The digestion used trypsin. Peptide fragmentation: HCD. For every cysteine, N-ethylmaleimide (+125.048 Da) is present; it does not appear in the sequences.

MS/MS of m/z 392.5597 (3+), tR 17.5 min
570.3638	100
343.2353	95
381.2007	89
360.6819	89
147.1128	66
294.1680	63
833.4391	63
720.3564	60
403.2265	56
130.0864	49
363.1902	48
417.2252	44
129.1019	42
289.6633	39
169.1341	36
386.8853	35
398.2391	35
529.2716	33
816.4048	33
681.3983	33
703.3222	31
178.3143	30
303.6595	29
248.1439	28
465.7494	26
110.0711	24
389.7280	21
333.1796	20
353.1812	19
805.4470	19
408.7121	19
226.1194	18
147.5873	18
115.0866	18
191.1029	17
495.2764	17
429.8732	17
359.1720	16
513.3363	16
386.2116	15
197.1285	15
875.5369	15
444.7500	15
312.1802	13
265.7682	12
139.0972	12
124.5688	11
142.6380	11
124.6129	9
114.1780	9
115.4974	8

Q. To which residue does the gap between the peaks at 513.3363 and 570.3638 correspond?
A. The difference is 57.0275, which corresponds to glycine (G), residue mass 57.0215.

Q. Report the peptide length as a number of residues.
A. 11 residues long.

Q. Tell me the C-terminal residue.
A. K, that is, lysine.

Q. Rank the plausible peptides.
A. RHSPQGGLPVK, 99%

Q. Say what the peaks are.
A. 110.0711: immonium H; 129.1019: y1-H2O; 130.0864: y1-NH3; 147.1128: y1; 147.5873: b2++; 169.1341: int. PV-CO; 191.1029: b3++; 197.1285: int. PV; 226.1194: int. PQ; 294.1680: b2; 303.6595: b5++; 343.2353: y3; 360.6819: b7++; 363.1902: b3-H2O; 381.2007: b3; 386.8853: parent-NH3+++; 389.7280: y8-NH3++; 398.2391: y8++; 408.7121: b8-NH3++; 417.2252: b8++; 465.7494: b9++; 513.3363: y5; 570.3638: y6; 681.3983: y7-NH3; 703.3222: b7-NH3; 720.3564: b7; 805.4470: a8; 816.4048: b8-NH3; 833.4391: b8

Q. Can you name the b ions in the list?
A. b2, b3, b5, b7, b8 and b9.